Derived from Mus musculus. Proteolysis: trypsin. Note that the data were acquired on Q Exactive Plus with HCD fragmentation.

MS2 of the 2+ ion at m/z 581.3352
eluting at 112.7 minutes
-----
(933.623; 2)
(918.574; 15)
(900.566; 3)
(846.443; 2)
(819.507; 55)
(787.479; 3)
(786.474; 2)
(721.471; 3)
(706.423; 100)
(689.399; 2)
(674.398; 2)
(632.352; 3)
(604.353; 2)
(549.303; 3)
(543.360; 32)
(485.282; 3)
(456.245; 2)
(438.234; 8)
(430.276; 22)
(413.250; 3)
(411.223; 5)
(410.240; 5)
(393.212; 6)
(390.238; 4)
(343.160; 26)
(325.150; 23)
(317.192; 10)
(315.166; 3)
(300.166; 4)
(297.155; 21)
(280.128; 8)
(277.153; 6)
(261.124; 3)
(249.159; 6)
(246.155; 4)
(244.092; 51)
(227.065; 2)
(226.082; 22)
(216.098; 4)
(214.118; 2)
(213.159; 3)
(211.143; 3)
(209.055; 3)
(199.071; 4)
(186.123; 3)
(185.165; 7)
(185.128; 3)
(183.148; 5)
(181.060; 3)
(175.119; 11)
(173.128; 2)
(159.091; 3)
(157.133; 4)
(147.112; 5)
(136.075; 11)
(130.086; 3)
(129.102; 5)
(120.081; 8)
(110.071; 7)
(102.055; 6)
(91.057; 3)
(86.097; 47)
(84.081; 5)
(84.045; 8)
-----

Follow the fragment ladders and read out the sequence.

Precursor m/z 581.3352 at 2+ works out to 1160.656 Da neutral mass.

y fragments, read from the C-terminus, starting with one water and one proton (19.018):
y1 175.119: +156.101 = R
y2 246.155: +71.036 = A
y3 317.192: +71.037 = A
y4 430.276: +113.084 = L/I
y5 543.360: +113.084 = L/I
y6 706.423: +163.063 = Y
y7 819.507: +113.084 = L/I
y8 918.574: +99.067 = V
Remaining mass between the last y ion and MH+: 243.09 = a gap that fits D + Q, or E + N, or G + W (order open)

b-ion series, N-terminus onward, starting at 1.007 (a proton):
b2 244.092: +243.085 = a gap that fits D + Q, or E + N, or G + W (order open)
b3 343.160: +99.068 = V
b4 456.245: +113.085 = L/I

Together the steps give [gap 243.085]VLYLLAAR, with each open stretch written as its mass. L is written for L/I.

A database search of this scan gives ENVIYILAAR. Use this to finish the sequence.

The gap of 243.085 is EN, calculated 243.086.
Peptide mass: 1160.655 Da (calculated).

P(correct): 99%
What each peak is:
mz,ion
175.12,y1
246.16,y2
317.19,y3
430.28,y4
543.36,y5
706.42,y6
819.51,y7
918.57,y8
244.09,b2
343.16,b3
456.25,b4
300.17,y3-NH3
413.25,y4-NH3
689.40,y6-NH3
226.08,b2-H2O
227.07,b2-NH3
325.15,b3-H2O
438.23,b4-H2O
102.06,a1
216.10,a2
315.17,a3
157.13,int(LA-CO)
185.13,int(LA)
185.17,int(VI-CO)
186.12,int(NV-CO)
213.16,int(VI)
214.12,int(NV)
249.16,int(IY-CO)
277.15,int(IY)
390.24,int(IYI)
84.05,immonium E-H2O
86.10,immonium L/I
136.08,immonium Y